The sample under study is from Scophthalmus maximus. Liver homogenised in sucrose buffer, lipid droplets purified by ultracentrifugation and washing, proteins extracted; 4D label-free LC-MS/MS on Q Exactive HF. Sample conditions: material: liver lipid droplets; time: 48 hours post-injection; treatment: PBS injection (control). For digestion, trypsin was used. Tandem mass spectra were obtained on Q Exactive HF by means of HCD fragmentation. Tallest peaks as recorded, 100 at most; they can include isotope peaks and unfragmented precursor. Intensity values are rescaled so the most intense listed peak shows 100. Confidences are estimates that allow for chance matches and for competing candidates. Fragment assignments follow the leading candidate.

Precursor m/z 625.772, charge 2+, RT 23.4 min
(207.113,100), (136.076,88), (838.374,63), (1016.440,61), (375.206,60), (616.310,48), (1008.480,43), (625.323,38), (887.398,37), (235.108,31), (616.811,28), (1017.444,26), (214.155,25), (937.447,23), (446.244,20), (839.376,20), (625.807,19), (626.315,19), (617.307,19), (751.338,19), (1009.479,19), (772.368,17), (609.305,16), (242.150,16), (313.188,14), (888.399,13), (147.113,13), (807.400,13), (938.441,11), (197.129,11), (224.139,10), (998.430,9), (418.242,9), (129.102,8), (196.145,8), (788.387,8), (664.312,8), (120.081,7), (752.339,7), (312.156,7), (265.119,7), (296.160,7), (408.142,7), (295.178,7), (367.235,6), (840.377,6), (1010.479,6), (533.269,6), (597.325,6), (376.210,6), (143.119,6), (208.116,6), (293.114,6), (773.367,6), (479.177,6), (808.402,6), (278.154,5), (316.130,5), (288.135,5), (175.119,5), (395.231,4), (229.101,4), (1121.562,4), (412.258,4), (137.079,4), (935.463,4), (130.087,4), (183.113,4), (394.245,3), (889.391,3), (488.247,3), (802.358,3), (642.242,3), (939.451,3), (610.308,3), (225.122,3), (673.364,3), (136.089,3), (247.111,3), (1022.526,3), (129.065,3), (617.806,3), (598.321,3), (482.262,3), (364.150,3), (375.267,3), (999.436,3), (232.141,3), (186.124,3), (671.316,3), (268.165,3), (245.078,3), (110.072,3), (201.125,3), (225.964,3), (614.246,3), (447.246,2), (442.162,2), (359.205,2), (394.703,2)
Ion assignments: 147.113 y1 +K; 278.154 y2 +M; 375.206 y3 +P; 446.244 y4 +A; 609.305 y5 +Y; 772.368 y6 +Y; 887.398 y7 +D; 1016.440 y8 +E; 235.108 b2 +AY; 364.150 b3 +E; 479.177 b4 +D; 642.242 b5 +Y; 129.102 y1-H2O; 130.087 y1-NH3; 998.430 y8-H2O; 207.113 a2; 614.246 a5; 229.101 int. PM; 245.078 int. ED; 265.119 int. YE-CO; 293.114 int. YE; 408.142 int. YED; 442.162 int. DYY; 136.076 imm. Y; 137.079 imm. Y iso1; 208.116 a2 iso1; 376.210 y3 iso1; 447.246 y4 iso1; 610.308 y5 iso1; 773.367 y6 iso1; 888.399 y7 iso1; 999.436 y8-H2O iso1; 1017.444 y8 iso1
Best candidate: AYEDYYAPMK 0.99
Mods: none
Chemical formula: C58H79N11O18S
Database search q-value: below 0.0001
Precursor neutral mass: 1249.529 Da